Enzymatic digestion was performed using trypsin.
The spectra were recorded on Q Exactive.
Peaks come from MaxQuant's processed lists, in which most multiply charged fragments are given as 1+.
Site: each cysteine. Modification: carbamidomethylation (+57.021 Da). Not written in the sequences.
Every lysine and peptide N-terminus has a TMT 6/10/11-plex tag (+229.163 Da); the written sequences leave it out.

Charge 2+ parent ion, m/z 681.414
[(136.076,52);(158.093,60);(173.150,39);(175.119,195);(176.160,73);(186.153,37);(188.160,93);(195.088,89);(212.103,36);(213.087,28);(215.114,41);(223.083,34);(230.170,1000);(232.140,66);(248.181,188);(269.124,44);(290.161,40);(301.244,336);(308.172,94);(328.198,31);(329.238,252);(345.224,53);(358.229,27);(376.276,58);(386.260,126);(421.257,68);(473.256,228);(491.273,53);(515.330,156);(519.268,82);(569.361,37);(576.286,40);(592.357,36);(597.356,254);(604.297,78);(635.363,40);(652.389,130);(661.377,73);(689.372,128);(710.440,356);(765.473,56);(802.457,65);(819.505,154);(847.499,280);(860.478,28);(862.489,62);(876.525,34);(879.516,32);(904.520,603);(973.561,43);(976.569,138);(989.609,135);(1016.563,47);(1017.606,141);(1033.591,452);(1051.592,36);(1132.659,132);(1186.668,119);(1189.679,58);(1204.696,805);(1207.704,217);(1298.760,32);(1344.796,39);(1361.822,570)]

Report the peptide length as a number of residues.
It contains 11 residues.

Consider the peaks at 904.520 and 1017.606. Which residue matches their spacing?
Peak-to-peak difference 113.086; matches leucine or isoleucine (L/I), residue mass 113.084.

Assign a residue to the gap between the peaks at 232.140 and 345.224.
The gap is 113.084, which matches leucine or isoleucine (L/I), residue mass 113.084.

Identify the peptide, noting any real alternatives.
1. VGPNLHGLIGR, 99%

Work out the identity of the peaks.
158.093 [y1-NH3], 175.119 [y1], 195.088 [int(HG)], 212.103 [int(PN)], 215.114 [y2-NH3], 230.170 [whole tag], 232.140 [y2], 269.124 [int(GPN)], 301.244 [a1], 308.172 [int(LHG)], 328.198 [y3-NH3], 329.238 [b1], 345.224 [y3], 386.260 [b2], 421.257 [int(LHGL)], 515.330 [y5], 519.268 [int(PNLHG)], 569.361 [a4], 597.356 [b4], 635.363 [y6-NH3], 652.389 [y6], 710.440 [b5], 765.473 [y7], 819.505 [a6], 847.499 [b6], 862.489 [y8-NH3], 876.525 [a7], 879.516 [y8], 904.520 [b7], 976.569 [y9], 989.609 [a8], 1016.563 [y10-NH3], 1017.606 [b8], 1033.591 [y10], 1361.822 [precursor]

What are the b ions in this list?
b1, b2, b4, b5, b6, b7 and b8.

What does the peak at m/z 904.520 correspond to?
Peak at m/z 904.520, assigned b7: the first 7 residues (VGPNLHG), charge 1+.